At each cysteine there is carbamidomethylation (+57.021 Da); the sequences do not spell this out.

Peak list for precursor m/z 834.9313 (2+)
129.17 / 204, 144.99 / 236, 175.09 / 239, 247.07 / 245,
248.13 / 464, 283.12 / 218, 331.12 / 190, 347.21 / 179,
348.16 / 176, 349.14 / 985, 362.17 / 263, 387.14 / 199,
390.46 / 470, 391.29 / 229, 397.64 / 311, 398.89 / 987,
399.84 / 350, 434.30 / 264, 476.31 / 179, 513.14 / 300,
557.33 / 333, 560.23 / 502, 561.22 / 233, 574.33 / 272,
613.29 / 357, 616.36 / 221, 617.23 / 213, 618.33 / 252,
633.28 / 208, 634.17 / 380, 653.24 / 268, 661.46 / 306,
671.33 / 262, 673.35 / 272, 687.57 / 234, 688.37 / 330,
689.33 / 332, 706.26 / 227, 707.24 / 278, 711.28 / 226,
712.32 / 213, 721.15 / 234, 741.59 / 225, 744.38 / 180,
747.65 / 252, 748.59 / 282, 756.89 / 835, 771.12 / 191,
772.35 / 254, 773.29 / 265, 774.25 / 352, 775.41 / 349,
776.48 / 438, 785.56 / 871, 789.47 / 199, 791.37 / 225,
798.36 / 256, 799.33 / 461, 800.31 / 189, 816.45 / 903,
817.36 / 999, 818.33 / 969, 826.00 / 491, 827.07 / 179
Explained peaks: 129.17 -> a2 or y1-H2O, 248.13 -> y2, 476.31 -> y4, 613.29 -> y5, 653.24 -> b7-H2O, 671.33 -> b7, 741.59 -> y6, 756.89 -> y13++, 785.56 -> y14++, 826.00 -> precursor-H2O++
Peptide call: VGPNSSEEKKHLDTK
Assignment confidence: 99%
Modified residues: none | Molecular formula: C70H117N21O26 | Monoisotopic mass: 1667.8479 Da | Error: +0.1 ppm | Backbone bonds with an ion: 7 of 14 | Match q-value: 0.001 | From protein: Fragile X messenger ribonucleoprotein 1 (Fmr1, P35922) | Order not shown by the fragments: P3-E7, E8-K9, L12-D13, T14-K15

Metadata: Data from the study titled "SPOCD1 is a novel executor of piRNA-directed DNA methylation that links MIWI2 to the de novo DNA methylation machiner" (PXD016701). The material is from Mus musculus. Sample conditions: material: foetal testis; time: embryonic day 16.5; genotype: wild type; treatment: benzonase; extract: anti-HA immunoprecipitation. Protein digestion was performed with trypsin. The fragmentation method was HCD, and the measurements were made on Orbitrap Fusion Lumos. Fragment masses are of low resolution, good to about 0.5 m/z.